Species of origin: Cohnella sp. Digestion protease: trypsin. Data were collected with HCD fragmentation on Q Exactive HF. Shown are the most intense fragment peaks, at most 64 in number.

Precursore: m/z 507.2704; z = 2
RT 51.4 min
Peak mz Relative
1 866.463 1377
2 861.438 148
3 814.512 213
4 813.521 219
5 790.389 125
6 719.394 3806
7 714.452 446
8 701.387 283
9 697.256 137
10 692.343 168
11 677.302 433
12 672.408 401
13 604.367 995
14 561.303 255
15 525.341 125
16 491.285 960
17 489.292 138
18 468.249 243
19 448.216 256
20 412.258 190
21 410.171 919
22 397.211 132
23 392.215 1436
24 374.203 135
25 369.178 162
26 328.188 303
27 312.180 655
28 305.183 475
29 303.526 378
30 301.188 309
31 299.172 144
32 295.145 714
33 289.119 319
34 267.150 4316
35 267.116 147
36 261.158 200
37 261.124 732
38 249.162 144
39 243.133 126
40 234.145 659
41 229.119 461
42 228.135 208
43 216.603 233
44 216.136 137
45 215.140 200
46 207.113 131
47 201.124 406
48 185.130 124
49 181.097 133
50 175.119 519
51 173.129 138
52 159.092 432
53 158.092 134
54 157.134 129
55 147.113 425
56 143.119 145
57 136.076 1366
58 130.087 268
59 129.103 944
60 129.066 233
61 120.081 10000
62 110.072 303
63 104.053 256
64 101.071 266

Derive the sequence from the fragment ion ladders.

The precursor m/z of 507.2704 at charge 2+ translates to a neutral mass of 1012.526 Da.

We read the y series from the C-terminus, starting from water plus a proton (19.018):
y1 147.113: +128.095 = K
y2 234.145: +87.032 = S
y3 305.183: +71.038 = A
y4 392.215: +87.032 = S
y5 491.285: +99.070 = V
y6 604.367: +113.082 = L/I
y7 719.394: +115.027 = D
y8 866.463: +147.069 = F
From: last y ion; to: whole peptide (MH+); difference: 147.07 = F

From a start of one proton (1.007), the b ions read from the N-terminal end:
b2 295.145: +294.138 = a gap consistent with F + F
b3 410.171: +115.026 = D

The matched peptide is FFDLVSASK, calculated mass 1012.523 Da. The mass differences alone cannot distinguish L from I.

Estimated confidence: 0.99
Annotated peaks:
120.081 Imm-F
129.103 y1-H2O
130.087 y1-NH3
147.113 y1
201.124 int DL-CO
216.136 y2-H2O
229.119 int DL
234.145 y2
267.150 a2
295.145 b2
305.183 y3
328.188 int DLV
374.203 y4-H2O
392.215 y4
410.171 b3
491.285 y5
604.367 y6
701.387 y7-H2O
719.394 y7
866.463 y8